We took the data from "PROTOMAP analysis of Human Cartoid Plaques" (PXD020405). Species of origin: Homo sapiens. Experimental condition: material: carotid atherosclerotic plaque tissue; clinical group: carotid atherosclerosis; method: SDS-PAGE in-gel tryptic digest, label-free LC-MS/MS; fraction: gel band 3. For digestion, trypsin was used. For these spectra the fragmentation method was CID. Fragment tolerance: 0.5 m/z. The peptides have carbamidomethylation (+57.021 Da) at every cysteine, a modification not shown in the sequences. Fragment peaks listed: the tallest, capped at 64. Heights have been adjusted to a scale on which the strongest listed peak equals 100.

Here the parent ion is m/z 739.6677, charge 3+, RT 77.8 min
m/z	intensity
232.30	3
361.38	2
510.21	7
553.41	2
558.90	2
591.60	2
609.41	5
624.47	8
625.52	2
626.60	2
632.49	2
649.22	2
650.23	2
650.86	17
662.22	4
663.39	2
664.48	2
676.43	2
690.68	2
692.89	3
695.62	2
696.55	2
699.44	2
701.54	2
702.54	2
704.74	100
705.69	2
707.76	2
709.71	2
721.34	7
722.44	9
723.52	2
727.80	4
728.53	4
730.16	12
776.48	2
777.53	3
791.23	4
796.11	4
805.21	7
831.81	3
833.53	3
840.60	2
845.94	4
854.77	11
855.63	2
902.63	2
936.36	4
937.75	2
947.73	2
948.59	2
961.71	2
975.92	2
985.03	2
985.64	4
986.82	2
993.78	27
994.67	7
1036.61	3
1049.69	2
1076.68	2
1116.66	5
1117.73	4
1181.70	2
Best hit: SFREEQCVSFNSHVYN(deam)GR
Estimated confidence: 95%
Other possibilities: none
Intensity explained: 53%
Bonds covered: 7 of 17
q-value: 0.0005
Protein: ADAMTS-like protein 2 (ADAMTSL2, Q86TH1)
Location: 111-128
Species: Homo sapiens
Precursor neutral mass: 2215.981 Da
Fragment annotation:
232.30	3	y2
361.38	2	?
510.21	7	y4
553.41	2	?
558.90	2	?
591.60	2	?
609.41	5	y5
624.47	8	b15+++
625.52	2	?
626.60	2	?
632.49	2	?
649.22	2	?
650.23	2	?
650.86	17	?
662.22	4	?
663.39	2	?
664.48	2	?
676.43	2	?
690.68	2	?
692.89	3	b11++
695.62	2	?
696.55	2	?
699.44	2	?
701.54	2	?
702.54	2	?
704.74	100	y17-H2O+++
705.69	2	?
707.76	2	?
709.71	2	?
721.34	7	?
722.44	9	?
723.52	2	?
727.80	4	?
728.53	4	?
730.16	12	?
776.48	2	?
777.53	3	b6
791.23	4	?
796.11	4	?
805.21	7	b13++
831.81	3	?
833.53	3	y7
840.60	2	?
845.94	4	?
854.77	11	b14++
855.63	2	?
902.63	2	?
936.36	4	?
937.75	2	?
947.73	2	?
948.59	2	?
961.71	2	?
975.92	2	?
985.03	2	?
985.64	4	?
986.82	2	?
993.78	27	b16++
994.67	7	?
1036.61	3	b8
1049.69	2	?
1076.68	2	?
1116.66	5	?
1117.73	4	?
1181.70	2	y10